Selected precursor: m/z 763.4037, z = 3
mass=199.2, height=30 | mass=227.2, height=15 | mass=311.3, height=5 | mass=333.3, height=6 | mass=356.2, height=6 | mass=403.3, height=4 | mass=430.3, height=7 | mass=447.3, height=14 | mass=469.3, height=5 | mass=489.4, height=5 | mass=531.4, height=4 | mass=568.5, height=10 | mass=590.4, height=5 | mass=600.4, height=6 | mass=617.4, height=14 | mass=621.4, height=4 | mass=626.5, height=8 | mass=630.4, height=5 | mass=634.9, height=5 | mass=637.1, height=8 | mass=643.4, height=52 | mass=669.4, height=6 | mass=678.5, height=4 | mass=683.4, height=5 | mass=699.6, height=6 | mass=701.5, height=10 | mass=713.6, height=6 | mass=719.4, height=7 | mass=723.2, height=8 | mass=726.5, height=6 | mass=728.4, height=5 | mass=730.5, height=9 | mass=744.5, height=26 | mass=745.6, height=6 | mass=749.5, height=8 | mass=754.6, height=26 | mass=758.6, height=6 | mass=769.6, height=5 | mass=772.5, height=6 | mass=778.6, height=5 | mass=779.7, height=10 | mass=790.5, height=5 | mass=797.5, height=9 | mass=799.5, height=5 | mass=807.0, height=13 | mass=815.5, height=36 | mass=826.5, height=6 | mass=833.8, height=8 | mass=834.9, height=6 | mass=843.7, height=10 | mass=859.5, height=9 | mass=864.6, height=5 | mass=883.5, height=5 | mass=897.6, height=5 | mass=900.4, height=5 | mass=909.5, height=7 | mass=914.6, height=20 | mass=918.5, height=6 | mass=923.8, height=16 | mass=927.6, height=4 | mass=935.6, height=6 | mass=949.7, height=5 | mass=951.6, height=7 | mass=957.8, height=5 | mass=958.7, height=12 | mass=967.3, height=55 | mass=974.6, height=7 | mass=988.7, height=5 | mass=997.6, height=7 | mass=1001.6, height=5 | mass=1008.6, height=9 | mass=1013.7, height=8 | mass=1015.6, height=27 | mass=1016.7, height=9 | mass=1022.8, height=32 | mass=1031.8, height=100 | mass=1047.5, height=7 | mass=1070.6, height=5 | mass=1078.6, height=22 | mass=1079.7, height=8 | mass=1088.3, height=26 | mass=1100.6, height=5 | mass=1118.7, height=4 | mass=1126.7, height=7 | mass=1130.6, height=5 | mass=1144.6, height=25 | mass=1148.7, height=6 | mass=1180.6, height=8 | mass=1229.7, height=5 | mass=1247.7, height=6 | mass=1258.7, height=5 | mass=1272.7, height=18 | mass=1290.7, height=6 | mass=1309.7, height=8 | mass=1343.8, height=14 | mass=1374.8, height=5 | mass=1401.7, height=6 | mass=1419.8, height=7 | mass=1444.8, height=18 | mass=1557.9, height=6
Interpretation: LLESC[+57.0215]QLTAKETVATPVNWK (0.99)
Precursor mass error: +0.5 ppm
Explained intensity: 57%
Bonds covered: 16 of 19
Order taken from the database: K10-E11, P16-V17, W19-K20
Labelled peaks:
* 199.2 = a2
* 227.2 = b2
* 333.3 = y2
* 356.2 = b3
* 430.3 = y3-17
* 447.3 = y3
* 637.1 = y11^2
* 643.4 = y5
* 726.5 = y6-18
* 744.5 = y6
* 745.6 = y6+i
* 779.7 = y14^2
* 797.5 = y7-18
* 815.5 = y7
* 826.5 = b7-18
* 843.7 = y15^2
* 914.6 = y8
* 923.8 = y16^2
* 967.3 = y17^2
* 997.6 = y9-18
* 1015.6 = y9
* 1016.7 = y9+i
* 1022.8 = y18-18^2
* 1031.8 = y18^2
* 1088.3 = y19^2
* 1144.6 = y10 or b10
* 1272.7 = y11
* 1343.8 = y12
* 1374.8 = b12
* 1444.8 = y13
* 1557.9 = y14

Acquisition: The study cultivates the Antarctic nanohaloarchaeon Candidatus Nanohaloarchaeum antarcticus and shows it depends on the haloarchaeal host Halorubrum lacusprofundi. Proteomics of an enrichment co-culture rich in the nanohaloarchaeon assessed its metabolic pathways and the very large SPEARE protein. Protein from one culture was separated by gel electrophoresis into molecular-weight slices, and each slice was analysed. Recorded for this sample: run type: fraction series; organism: Candidatus Nanohaloarchaeum antarcticus with Halorubrum lacusprofundi (enrichment co-culture); material: cells (whole cell protein extract); extract: SDS-PAGE gel slice, in-gel trypsin digest; fraction: gel slice below 52 kDa. Proteolytic enzyme: trypsin. Instrument: Orbitrap Fusion Lumos. Fragment tolerance: 0.5 m/z.